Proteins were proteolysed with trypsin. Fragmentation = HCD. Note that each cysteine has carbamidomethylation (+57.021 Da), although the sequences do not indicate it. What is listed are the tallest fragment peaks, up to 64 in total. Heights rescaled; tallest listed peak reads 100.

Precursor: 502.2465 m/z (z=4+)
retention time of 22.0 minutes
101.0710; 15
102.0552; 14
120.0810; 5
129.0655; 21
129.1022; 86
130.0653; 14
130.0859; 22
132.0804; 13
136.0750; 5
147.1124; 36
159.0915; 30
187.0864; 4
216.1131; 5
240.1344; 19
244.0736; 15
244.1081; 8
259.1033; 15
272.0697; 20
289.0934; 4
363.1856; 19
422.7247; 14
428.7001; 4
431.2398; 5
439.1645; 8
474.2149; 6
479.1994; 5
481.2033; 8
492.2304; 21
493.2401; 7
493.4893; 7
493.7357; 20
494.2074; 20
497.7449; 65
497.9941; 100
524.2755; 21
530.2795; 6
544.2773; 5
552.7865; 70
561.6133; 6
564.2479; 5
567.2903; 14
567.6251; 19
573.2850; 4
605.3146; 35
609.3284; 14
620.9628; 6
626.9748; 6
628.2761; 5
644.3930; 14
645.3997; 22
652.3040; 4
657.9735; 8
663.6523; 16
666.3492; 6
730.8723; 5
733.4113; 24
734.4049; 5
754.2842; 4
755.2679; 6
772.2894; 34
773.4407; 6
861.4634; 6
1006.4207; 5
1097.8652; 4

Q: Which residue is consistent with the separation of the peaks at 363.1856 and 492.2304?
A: The spacing comes out at 129.0448. That corresponds to glutamate (E), residue mass 129.0426.

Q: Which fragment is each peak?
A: 101.0710 -> a(1) | 102.0552 -> imm. E | 129.1022 -> y(1)-H2O | 130.0859 -> y(1)-NH3 | 147.1124 -> y(1) | 159.0915 -> imm. W | 216.1131 -> GW-CO internal | 244.1081 -> GW internal | 272.0697 -> b(2)-NH3 | 289.0934 -> b(2) | 363.1856 -> y(3) | 422.7247 -> y(7)-NH3++ | 431.2398 -> y(7)++ | 474.2149 -> y(4)-H2O | 492.2304 -> y(4) | 497.7449 -> parent-H2O++++ | 497.9941 -> parent-NH3++++ | 524.2755 -> y(8)++ | 530.2795 -> y(13)+++ | 544.2773 -> y(9)-NH3++ | 552.7865 -> y(9)++ | 564.2479 -> b(9)-H2O++ | 605.3146 -> y(5) | 609.3284 -> y(10)++ | 628.2761 -> b(10)-H2O++ | 666.3492 -> y(11)++ | 730.8723 -> y(12)++ | 733.4113 -> y(6) | 772.2894 -> b(6)-NH3 | 861.4634 -> y(7)

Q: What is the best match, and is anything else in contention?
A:
* QCEKENLGWQKLESEK, very strong, 99%